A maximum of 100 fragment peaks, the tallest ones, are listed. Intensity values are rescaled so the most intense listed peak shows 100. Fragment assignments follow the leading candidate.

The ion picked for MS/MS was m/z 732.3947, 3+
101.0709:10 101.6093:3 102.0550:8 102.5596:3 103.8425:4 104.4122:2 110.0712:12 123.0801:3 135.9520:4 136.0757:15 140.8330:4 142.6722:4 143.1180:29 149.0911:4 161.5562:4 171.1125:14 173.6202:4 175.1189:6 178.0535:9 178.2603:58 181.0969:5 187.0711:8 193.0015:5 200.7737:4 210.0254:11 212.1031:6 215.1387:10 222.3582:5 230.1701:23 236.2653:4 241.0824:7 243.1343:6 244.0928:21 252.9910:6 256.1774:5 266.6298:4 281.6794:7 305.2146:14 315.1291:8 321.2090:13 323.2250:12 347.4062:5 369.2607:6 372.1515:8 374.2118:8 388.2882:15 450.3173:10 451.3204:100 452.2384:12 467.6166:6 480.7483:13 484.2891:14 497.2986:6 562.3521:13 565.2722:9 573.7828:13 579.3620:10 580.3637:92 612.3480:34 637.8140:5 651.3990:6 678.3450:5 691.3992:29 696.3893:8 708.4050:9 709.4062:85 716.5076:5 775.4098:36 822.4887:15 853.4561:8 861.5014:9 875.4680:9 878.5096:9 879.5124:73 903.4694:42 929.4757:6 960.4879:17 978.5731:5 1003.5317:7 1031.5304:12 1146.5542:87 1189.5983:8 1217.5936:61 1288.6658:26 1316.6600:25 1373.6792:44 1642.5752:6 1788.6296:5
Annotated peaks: y1 +K[TMTpro] 451.32 | y2 +E 580.36 | y3 +E 709.41 | y4 +L 822.49 | y5 +G 879.51 | y6 +V 978.57 | b2 +VR 256.18 | b3 +I 369.26 | b4 +D 484.29 | b5 +Q 612.35 | b6 +Y 775.41 | b7 +Q 903.47 | b7^2 452.24 | b8 +G 960.49 | b8^2 480.75 | b9 +A 1031.53 | b10 +D 1146.55 | b10^2 573.78 | b11 +A 1217.59 | b12 +V 1316.66 | b13 +G 1373.68 | y2-18 562.35 | y2-18^2 281.68 | y3-18 691.40 | y5-18 861.50 | b10-17^2 565.27 | b13-18^2 678.35 | a9 1003.53 | a11 1189.60 | a12 1288.67 | internal AV-28 143.12 | internal AV 171.11 | internal AD 187.07 | internal LE-28 215.14 | internal LE 243.13 | internal DQ 244.09 | internal GADA 315.13 | internal QGAD 372.15 | imm. Q 101.07 | imm. E 102.06 | imm. Y 136.08 | tag ion 305.21
Call: VRIDQYQGADAVGLEEK[TMTpro] [very high]
Mods: a TMTpro tag on K17
Monoisotopic mass: 2194.1555 Da
Matched intensity: 74%
Cleavages seen: 15 of 16
Protein: Thioredoxin-like protein 1 (Txnl1, Q8CDN6)
Position in protein: 86-102
Observed mass: 2194.162 Da

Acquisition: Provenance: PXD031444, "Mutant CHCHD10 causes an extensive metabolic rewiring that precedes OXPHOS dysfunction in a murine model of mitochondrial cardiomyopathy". Origin (species): Mus musculus. The sample: material: heart. Digestion: trypsin. Instrument = Orbitrap Fusion Lumos; fragmentation = HCD.